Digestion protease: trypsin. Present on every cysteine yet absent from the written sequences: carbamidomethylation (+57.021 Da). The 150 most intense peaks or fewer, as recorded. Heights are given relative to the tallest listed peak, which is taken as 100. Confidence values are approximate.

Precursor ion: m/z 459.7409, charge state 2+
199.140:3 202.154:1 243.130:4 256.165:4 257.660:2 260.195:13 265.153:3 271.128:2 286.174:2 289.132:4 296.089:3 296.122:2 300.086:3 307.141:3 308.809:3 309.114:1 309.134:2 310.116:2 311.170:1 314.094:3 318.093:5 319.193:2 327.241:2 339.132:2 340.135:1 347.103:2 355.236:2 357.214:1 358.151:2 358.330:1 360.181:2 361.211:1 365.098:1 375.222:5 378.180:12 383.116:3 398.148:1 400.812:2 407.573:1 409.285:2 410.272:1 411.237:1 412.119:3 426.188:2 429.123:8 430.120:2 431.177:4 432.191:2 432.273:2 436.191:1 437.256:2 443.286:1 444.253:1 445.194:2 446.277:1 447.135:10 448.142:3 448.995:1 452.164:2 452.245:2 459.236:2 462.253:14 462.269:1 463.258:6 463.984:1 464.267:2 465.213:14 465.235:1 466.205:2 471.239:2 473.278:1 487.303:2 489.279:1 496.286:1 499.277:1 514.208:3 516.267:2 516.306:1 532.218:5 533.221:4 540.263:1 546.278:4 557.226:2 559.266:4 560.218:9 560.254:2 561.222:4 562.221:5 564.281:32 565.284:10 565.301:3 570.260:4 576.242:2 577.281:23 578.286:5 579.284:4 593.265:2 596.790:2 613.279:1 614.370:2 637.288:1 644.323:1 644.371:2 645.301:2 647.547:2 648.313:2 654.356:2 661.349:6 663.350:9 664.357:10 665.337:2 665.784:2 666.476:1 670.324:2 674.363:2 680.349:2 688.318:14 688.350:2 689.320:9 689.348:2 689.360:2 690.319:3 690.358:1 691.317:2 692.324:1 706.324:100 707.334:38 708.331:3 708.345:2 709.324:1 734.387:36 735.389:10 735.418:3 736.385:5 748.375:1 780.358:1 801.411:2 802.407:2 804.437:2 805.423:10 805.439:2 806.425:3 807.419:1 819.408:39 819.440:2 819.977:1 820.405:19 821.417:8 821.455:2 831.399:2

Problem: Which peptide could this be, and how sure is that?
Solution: VLEDSDLK
How sure: 0.99

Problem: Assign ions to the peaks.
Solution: 706.324 [y6], 819.408 [y7], 577.281 [y5], 820.405 [y7 13C], 462.253 [y4], 688.318 [y6-H2O], 260.195 [y2], 447.135 [EDSD internal], 689.320 [y6-H2O 13C], 463.258 [y4 13C], 578.286 [y5 13C], 318.093 [DSD internal], 375.222 [y3], 559.266 [y5-H2O], 431.177 [DSDL internal], 690.319 [y6-H2O 13C2], 448.142 [EDSD internal 13C], 445.194 [LEDS internal], 560.254 [y5-NH3], 691.317 [y6-H2O 13C3], 357.214 [y3-H2O]
Likely interfering peptide: LAAVVSACK, 2+, precursor 459.76. Ions: 256.165 [b3], 307.141 [y2], 378.180 [y3], 465.213 [y4], 564.281 [y5], 663.350 [y6], 734.387 [y7], 805.423 [y8]